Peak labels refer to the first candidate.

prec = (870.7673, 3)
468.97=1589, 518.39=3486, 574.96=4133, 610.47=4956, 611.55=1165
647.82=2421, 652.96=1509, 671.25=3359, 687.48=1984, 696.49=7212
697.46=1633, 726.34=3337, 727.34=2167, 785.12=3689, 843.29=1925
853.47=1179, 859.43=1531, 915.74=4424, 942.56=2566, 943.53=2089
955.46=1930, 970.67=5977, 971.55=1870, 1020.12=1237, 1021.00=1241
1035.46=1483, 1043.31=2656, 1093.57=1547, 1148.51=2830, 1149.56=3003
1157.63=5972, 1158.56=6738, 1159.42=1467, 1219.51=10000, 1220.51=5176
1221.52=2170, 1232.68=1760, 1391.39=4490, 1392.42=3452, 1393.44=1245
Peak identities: 671.25 -> y5, 843.29 -> y7 +GD, 1043.31 -> y9 +TV, 1157.63 -> y10 +N, 647.82 -> y11^2 +H, 1391.39 -> y12 +P, 696.49 -> y12^2, 726.34 -> b6, 468.97 -> b8^2 +PI, 1035.46 -> b9 +V, 518.39 -> b9^2, 1148.51 -> b10 +L, 574.96 -> b10^2, 1219.51 -> b11 +A, 610.47 -> b11^2, 970.67 -> b18^2, 1020.12 -> b19^2 +V, 1093.57 -> b20^2 +F, 1158.56 -> b21^2 +E, 1232.68 -> b22^2 +C[Methylthio], 942.56 -> y8 or y17^2, 1220.51 -> b11 13C, 1392.42 -> y12 13C
Peptide: HGFIRDPIVLAPHNTVGDVFEC[Methylthio]K
Reliability: 99%
Modified residues: methylthio (MMTS) blocking on C22
Calculated mass: 2609.2883 Da
Share of listed intensity explained: 72%
Bonds covered: 14 of 22
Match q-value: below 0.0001
Organism: Bemisia tabaci
Residues whose order the peaks leave open: H1-D6, P7-I8, T15-V16, G17-D18

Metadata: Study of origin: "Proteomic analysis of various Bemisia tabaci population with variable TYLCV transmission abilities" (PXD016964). Organism(s): Bemisia tabaci. The sample: material: whole adult insects; medium: cotton seedlings. Proteolysis was carried out with trypsin. Acquisition was done on LTQ Orbitrap Velos. Fragment tolerance: 0.5 m/z.